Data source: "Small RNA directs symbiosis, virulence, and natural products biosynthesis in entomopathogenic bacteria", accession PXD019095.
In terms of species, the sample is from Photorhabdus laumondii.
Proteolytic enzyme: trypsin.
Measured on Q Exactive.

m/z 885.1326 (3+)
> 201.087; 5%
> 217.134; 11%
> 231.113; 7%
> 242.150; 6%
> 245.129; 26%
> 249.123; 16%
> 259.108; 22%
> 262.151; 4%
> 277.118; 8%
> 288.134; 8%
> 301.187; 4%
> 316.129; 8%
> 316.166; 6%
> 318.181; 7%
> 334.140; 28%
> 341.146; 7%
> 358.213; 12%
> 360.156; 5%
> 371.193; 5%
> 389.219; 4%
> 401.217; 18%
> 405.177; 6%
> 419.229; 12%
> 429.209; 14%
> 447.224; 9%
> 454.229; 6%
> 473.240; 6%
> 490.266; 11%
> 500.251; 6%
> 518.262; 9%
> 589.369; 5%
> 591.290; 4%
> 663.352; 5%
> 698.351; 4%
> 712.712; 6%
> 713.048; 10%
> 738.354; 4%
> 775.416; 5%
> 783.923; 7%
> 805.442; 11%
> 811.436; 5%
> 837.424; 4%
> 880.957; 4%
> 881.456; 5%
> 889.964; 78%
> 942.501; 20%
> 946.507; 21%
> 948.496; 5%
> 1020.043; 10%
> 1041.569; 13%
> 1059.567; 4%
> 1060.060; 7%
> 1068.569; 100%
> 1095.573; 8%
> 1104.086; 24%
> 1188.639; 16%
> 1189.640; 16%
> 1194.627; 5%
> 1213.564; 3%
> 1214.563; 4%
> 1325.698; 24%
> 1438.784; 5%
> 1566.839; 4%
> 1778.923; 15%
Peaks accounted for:
y2 +SR 262.151
y5 +TLL 589.369
y7 +SE 805.442
y8 +H 942.501
y9 +V 1041.569
y10 +F 1188.639
y11 +H 1325.698
y11²⁺ 663.352
y12 +I 1438.784
y13 +Q 1566.839
y13²⁺ 783.923
y15 +PD 1778.923
y15²⁺ 889.964
y16²⁺ +L 946.507
y17²⁺ +F 1020.043
y18²⁺ +P 1068.569
y19²⁺ +A 1104.086
b2 +EF 277.118
b3 +G 334.140
b4 +L 447.224
b5 +A 518.262
y3-NH3 358.213
y13-NH3²⁺ 775.416
y15-H2O²⁺ 880.957
y15-NH3²⁺ 881.456
y18-H2O²⁺ 1059.567
y18-NH3²⁺ 1060.060
y19-NH3²⁺ 1095.573
b2-H2O 259.108
b3-H2O 316.129
b4-H2O 429.209
b5-H2O 500.251
a2 249.123
a4 419.229
a5 490.266
internal PF-CO 217.134
internal QI 242.150
internal PF 245.129
internal APF 316.166
internal FGL 318.181
internal PDQ 341.146
internal FGLA 389.219
internal LPDQ 454.229
internal FLPD 473.240
internal PDQIH 591.290
internal PFLPDQ 698.351
internal PDQIHF 738.354
y10 iso1 1189.640
What it could be:
1) EFGLAPFLPDQIHFVHSETLLSR (0.99)
Calculated monoisotopic mass: 2652.3700 Da; Explained intensity: 87%; Bonds covered: 16 of 22; Source protein: Aspartate--ammonia ligase (asnA, Q7NA83); Location: 154-176; Protein's organism: Photorhabdus laumondii; Neutral mass: 2652.376 Da; Stretches of unproven order: E1-F2, P9-D10, S17-E18, T19-L21, S22-R23